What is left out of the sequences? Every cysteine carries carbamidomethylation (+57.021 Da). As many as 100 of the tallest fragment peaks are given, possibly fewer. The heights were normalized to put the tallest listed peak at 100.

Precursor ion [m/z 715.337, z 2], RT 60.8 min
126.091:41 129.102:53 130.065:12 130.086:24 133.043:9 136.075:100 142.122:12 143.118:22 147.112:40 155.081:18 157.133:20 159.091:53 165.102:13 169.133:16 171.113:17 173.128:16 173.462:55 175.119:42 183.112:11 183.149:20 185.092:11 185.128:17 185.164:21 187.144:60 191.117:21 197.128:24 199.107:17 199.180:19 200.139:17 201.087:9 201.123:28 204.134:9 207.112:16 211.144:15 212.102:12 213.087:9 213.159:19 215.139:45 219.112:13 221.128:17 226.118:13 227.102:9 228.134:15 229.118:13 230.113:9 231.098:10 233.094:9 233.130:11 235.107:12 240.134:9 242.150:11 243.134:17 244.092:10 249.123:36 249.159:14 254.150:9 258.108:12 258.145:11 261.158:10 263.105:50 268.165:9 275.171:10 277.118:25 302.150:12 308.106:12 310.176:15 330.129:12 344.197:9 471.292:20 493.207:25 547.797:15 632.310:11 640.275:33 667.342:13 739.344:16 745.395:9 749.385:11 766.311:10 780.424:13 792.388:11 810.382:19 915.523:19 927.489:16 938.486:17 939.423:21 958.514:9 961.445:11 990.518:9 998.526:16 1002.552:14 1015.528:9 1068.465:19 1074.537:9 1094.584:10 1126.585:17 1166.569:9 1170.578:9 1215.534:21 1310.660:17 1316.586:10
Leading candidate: ITFEEAVFGCEK [99%]
Modified residues: only the fixed ones
Intensity explained: 24%
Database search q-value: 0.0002
Observed mass: 1428.659 Da
Peaks accounted for:
* 129.102 = y1-H2O
* 130.086 = y1-NH3
* 133.043 = C(cam) immonium
* 147.112 = y1
* 187.144 = a2
* 197.128 = b2-H2O
* 215.139 = b2
* 258.145 = y2-H2O
* 330.129 = internal-EEA
* 344.197 = b3-H2O
* 493.207 = y4
* 640.275 = y5
* 739.344 = y6
* 810.382 = y7
* 939.423 = y8
* 1068.465 = y9
* 1215.534 = y10
* 1316.586 = y11

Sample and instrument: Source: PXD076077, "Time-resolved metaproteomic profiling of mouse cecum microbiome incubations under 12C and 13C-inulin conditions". Proteolysis: trypsin. Fragment spectra were generated by HCD and measured on Orbitrap Fusion.